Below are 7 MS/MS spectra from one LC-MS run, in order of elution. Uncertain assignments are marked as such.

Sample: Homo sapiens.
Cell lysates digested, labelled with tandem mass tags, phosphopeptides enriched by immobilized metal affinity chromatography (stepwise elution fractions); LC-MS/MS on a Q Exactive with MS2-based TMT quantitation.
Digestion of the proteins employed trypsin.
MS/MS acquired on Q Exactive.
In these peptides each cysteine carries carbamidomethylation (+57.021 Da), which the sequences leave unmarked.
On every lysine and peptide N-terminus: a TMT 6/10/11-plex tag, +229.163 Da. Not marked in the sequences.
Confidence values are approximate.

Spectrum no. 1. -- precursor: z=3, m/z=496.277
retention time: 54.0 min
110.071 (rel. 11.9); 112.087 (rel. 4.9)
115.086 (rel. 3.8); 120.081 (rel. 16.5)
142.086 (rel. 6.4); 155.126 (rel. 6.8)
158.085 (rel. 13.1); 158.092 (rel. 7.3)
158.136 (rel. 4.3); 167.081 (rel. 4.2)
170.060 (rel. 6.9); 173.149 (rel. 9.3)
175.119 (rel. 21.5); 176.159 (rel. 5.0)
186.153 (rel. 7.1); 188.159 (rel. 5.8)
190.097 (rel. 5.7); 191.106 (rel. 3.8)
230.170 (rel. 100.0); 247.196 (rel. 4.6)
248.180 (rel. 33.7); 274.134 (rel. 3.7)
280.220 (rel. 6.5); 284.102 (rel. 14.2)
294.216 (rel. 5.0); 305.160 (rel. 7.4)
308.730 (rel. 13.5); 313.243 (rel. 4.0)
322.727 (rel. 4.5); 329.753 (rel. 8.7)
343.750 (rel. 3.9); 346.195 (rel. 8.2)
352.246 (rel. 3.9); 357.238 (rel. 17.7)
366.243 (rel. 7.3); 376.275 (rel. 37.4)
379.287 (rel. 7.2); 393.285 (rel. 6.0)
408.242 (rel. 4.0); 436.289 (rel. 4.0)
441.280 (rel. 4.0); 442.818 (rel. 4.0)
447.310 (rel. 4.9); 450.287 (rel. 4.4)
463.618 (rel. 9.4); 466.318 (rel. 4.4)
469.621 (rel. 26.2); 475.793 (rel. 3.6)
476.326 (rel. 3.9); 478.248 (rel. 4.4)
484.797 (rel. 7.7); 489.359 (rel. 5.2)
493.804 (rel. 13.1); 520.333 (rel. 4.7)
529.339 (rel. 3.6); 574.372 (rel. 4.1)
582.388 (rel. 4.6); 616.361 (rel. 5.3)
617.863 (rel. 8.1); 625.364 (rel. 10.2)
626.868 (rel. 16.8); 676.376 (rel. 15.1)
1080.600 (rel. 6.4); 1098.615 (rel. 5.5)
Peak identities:
- 230.170: cleaved tag
- 175.119: y1
- 357.238: b3-H3PO4++
- 120.081: imm. F
- 676.376: y6
- 463.618: precursor-H3PO4+++
- 484.797: b6-H3PO4++
- 305.160: y2-NH3
- 158.092: y1-NH3
- 112.087: imm. R-NH3
- 322.727: b2++
- 441.280: b5-H3PO4++
First choice: GKS[Phospho]PASVFR
Conf.: very likely, 90%

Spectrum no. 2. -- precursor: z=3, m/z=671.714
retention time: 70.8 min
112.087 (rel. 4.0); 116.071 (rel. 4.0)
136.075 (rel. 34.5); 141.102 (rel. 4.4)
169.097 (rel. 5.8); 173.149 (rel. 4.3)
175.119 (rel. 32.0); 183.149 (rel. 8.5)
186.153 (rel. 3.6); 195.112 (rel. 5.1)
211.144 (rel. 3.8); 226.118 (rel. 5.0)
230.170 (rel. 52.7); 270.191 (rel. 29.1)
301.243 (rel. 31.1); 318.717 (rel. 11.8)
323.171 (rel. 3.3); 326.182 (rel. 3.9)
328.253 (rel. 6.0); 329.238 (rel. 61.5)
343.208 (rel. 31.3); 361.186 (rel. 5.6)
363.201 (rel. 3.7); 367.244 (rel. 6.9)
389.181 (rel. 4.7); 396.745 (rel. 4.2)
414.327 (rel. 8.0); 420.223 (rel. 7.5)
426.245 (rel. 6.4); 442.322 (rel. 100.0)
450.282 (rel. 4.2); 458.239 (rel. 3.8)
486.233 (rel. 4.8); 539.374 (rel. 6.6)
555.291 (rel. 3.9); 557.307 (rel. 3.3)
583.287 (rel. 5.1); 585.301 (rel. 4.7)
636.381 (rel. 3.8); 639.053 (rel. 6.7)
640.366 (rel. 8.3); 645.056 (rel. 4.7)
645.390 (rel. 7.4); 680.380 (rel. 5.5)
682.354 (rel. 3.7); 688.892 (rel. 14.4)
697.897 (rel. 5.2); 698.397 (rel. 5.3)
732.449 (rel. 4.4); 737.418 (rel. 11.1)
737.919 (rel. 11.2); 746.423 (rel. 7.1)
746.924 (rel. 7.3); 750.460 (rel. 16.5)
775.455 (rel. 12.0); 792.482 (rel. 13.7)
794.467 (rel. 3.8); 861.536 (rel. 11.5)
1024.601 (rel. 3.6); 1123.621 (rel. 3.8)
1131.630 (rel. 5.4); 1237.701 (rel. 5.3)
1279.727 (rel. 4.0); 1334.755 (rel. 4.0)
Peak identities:
- 442.322: b2
- 329.238: b1
- 230.170: cleaved tag
- 136.075: imm. Y
- 175.119: y1
- 343.208: y3
- 301.243: a1
- 270.191: int. IR
- 688.892: y13-H3PO4++
- 792.482: y7-H3PO4
- 861.536: b7
- 737.919: y14-H3PO4++ iso1
- 737.418: y14-H3PO4++
- 183.149: int. LP-CO
- 640.366: y12-H3PO4++
- 414.327: a2
- 420.223: int. PPPAG
- 367.244: int. PIR
- 639.053: precursor-H3PO4+++
- 539.374: b3
- 426.245: y4-H3PO4
- 169.097: int. PA
- 195.112: int. PP
- 583.287: int. PPPAGY
- 226.118: int. PAG
- 486.233: int. PPAGY
- 585.301: int. PPAGYV
- 389.181: int. PAGY
- 141.102: int. PA-CO
- 396.745: y7-H3PO4++
- 112.087: imm. R-NH3
- 1279.727: y12-H3PO4
- 326.182: y3-NH3
- 211.144: int. LP
- 363.201: int. PPPA
- 1024.601: b8
- 323.171: int. PPAG
First choice: VLPPPAGYVPIRT[Phospho]PAR
Conf.: near certain, 99%

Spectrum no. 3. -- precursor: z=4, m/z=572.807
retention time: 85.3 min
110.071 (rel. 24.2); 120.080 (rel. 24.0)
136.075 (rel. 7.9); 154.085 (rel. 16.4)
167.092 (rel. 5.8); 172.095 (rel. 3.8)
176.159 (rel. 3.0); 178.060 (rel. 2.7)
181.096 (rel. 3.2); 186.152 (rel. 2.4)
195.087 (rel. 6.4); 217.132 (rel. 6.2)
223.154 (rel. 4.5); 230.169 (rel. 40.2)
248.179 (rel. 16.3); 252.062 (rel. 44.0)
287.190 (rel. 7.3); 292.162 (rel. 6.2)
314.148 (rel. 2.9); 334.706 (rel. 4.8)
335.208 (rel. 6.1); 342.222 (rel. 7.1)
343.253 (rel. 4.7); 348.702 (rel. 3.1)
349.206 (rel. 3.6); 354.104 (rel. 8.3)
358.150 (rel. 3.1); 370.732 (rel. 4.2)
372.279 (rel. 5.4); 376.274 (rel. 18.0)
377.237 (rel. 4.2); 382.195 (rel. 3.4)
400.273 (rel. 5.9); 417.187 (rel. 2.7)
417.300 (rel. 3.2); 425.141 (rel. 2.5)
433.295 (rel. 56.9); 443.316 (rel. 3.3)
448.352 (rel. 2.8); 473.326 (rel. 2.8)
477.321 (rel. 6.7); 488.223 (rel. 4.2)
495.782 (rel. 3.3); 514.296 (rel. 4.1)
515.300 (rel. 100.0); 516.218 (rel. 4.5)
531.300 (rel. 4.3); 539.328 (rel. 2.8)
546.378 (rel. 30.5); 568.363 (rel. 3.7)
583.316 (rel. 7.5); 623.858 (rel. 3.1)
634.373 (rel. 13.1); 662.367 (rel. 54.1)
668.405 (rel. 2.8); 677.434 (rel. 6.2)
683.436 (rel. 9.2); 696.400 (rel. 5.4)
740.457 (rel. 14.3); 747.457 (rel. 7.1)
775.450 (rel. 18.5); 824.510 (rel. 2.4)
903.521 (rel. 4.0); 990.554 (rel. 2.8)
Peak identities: none made
First choice: none found

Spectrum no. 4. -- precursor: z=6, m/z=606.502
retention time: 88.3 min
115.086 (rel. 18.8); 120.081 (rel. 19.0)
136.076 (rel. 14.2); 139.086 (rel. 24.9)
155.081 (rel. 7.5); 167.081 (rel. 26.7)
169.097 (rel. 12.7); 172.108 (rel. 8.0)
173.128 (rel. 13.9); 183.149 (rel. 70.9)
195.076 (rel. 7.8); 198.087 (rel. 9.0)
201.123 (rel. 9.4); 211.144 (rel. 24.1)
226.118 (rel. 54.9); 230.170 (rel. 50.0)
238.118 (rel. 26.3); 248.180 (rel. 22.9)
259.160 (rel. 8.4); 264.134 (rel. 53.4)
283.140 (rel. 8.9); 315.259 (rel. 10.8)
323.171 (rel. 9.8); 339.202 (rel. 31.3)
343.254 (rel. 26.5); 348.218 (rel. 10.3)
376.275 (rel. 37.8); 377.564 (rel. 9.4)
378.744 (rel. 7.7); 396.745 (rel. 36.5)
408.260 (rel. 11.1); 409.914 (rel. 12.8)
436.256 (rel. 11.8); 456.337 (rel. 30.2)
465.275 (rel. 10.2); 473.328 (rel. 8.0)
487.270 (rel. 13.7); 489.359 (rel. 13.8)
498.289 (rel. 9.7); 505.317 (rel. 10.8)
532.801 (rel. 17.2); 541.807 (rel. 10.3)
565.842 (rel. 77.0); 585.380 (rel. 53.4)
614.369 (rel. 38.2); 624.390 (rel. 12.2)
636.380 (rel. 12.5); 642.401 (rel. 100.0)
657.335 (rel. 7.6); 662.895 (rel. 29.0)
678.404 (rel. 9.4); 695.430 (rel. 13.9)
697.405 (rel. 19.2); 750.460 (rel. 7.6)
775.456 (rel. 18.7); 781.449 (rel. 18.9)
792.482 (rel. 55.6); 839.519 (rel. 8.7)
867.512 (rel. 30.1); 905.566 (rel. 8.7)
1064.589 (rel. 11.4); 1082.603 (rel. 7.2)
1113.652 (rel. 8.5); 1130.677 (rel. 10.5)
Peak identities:
- 642.401: b4
- 565.842: y10++
- 183.149: int. PL-CO
- 792.482: y7
- 226.118: int. PQ
- 585.380: b3
- 230.170: cleaved tag
- 614.369: y11++
- 396.745: y7++
- 339.202: int. PLQ
- 456.337: b2
- 867.512: b6
- 662.895: y12++
- 343.254: b1
- 211.144: int. PL
- 697.405: y13-H3PO4++
- 781.449: y15-H3PO4++
- 775.456: y7-NH3
- 173.128: int. SL-CO
- 695.430: y6
- 409.914: y11+++
- 169.097: int. PA
- 624.390: b4-H2O
- 436.256: int. PLQP
- 1064.589: b8-H2O
- 315.259: a1
- 1130.677: y10
- 348.218: y6++
- 323.171: int. PPQ
- 678.404: y6-NH3
- 377.564: y10+++
- 201.123: int. SL
- 283.140: int. GPQ
- 905.566: y8
- 839.519: a6
- 1113.652: y10-NH3
- 155.081: int. GP
- 1082.603: b8
First choice: ILEGPQQSLSGSPLQPIPAS[Phospho]PPPQIPPGLRPR
Conf.: very likely, 90%

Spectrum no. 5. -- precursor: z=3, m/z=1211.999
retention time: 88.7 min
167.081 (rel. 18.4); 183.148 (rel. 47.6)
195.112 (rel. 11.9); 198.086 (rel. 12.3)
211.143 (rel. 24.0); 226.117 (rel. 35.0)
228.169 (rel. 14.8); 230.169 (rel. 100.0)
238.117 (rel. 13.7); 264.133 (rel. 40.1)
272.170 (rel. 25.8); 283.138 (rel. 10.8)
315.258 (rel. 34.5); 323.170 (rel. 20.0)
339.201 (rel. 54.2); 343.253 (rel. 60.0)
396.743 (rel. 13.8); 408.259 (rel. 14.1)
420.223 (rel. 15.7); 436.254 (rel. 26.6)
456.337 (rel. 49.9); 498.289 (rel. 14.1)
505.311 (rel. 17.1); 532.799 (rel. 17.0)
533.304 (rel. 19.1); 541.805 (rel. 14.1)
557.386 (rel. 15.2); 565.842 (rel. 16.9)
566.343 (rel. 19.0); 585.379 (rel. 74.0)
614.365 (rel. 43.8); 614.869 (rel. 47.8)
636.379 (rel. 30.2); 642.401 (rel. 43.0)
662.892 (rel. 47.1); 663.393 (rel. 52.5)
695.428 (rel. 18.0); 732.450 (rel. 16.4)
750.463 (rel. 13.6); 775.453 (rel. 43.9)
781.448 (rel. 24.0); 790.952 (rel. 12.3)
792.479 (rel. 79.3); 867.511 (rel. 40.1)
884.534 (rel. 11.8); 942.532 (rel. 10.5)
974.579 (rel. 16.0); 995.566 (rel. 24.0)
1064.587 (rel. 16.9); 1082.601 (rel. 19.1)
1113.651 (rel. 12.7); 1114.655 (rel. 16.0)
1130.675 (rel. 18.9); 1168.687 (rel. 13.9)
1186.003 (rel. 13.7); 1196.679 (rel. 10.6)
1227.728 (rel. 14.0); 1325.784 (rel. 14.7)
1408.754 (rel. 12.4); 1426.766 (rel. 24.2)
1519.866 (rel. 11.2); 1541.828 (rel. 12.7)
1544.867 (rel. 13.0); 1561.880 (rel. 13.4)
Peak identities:
- 230.169: cleaved tag
- 792.479: y7
- 585.379: b3
- 343.253: b1
- 339.201: int. PLQ
- 663.393: y12++ iso1
- 456.337: b2
- 614.869: y11++ iso1
- 183.148: int. PL-CO
- 662.892: y12++
- 775.453: y7-NH3
- 614.365: y11++
- 642.401: b4
- 867.511: b6
- 226.117: int. PQ
- 315.258: a1
- 436.254: int. PLQP
- 272.170: y2
- 1426.766: b12
- 995.566: b7
- 781.448: y15-H3PO4++
- 211.143: int. PL
- 323.170: int. PPQ
- 533.304: int. PPPQI
- 1082.601: b8
- 566.343: y10++ iso1
- 1130.675: y10
- 695.428: y6
- 1064.587: b8-H2O
- 565.842: y10++
- 1114.655: y10-NH3 iso1
- 420.223: int. PPPQ
- 557.386: a3
- 1227.728: y11
- 396.743: y7++
- 1561.880: y15-H3PO4
- 1113.651: y10-NH3
- 1408.754: b12-H2O
- 195.112: int. PP
- 283.138: int. GPQ
First choice: ILEGPQQSLSGSPLQPIPAS[Phospho]PPPQIPPGLRPR
Conf.: very likely, 90%

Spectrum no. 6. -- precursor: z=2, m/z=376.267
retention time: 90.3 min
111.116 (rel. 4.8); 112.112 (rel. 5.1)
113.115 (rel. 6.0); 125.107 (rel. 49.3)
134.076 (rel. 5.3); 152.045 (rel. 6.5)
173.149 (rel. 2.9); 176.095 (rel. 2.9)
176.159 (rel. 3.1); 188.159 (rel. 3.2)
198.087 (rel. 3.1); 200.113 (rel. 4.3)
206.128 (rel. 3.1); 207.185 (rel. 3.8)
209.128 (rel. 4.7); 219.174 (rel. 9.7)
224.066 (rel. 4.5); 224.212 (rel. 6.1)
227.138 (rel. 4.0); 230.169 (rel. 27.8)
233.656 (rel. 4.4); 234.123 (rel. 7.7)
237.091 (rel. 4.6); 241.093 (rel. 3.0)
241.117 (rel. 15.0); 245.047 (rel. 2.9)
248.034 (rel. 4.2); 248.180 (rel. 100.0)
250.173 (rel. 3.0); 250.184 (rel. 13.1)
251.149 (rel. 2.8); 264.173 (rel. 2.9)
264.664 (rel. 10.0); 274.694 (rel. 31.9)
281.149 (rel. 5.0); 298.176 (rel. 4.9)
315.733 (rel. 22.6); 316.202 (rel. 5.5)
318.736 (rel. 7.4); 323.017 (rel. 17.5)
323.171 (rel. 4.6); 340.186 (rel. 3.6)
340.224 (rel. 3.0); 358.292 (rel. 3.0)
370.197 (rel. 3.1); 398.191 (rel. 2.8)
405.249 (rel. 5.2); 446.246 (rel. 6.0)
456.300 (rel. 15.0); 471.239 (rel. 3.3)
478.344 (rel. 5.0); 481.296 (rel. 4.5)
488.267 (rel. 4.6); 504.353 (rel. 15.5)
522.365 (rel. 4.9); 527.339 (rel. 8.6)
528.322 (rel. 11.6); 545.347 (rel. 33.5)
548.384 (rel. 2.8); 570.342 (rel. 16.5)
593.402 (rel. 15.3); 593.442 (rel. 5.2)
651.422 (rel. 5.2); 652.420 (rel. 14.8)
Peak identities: none made
First choice: no reliable match

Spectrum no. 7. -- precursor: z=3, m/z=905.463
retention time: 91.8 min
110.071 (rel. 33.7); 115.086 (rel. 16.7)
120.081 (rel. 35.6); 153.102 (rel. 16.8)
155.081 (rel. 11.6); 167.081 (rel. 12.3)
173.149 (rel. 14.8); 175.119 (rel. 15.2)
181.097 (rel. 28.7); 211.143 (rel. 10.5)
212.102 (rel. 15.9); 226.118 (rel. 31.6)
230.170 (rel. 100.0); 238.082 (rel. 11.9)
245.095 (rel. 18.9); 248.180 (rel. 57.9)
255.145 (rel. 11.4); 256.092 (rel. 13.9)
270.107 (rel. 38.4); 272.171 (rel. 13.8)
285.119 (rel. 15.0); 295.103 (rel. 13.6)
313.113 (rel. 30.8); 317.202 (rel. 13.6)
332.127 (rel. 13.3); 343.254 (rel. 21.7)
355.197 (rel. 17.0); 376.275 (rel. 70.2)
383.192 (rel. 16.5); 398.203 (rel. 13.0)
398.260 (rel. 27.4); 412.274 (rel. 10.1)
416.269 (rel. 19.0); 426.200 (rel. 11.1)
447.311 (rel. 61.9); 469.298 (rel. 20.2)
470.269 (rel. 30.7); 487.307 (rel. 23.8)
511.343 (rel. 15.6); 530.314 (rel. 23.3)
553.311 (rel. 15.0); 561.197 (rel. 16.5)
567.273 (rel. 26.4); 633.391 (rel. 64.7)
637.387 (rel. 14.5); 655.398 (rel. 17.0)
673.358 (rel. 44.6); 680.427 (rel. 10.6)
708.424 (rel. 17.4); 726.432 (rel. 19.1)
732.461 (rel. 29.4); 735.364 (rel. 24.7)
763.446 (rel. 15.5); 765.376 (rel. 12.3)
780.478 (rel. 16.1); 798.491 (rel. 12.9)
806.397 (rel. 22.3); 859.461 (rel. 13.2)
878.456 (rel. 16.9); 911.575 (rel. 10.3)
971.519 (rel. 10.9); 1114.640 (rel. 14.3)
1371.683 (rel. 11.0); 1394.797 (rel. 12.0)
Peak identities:
- 230.170: cleaved tag
- 673.358: y6
- 343.254: b1
- 878.456: b6-H2O
- 511.343: b3-H3PO4
- 175.119: y1
- 859.461: y8
- 798.491: b6-H3PO4
- 765.376: b5-H2O
- 1371.683: y14-CH4SO
- 911.575: b7-H3PO4
- 412.274: b2-H3PO4
First choice: LS[Phospho]VSSLLAAGAPM[Oxidation]SSSASVPNLSSR
Conf.: very likely, 85%
Other possibilities: LSVS[Phospho]SLLAAGAPM[Oxidation]SSSASVPNLSSR [long shot, 5%]
The doubt is over which residue is modified.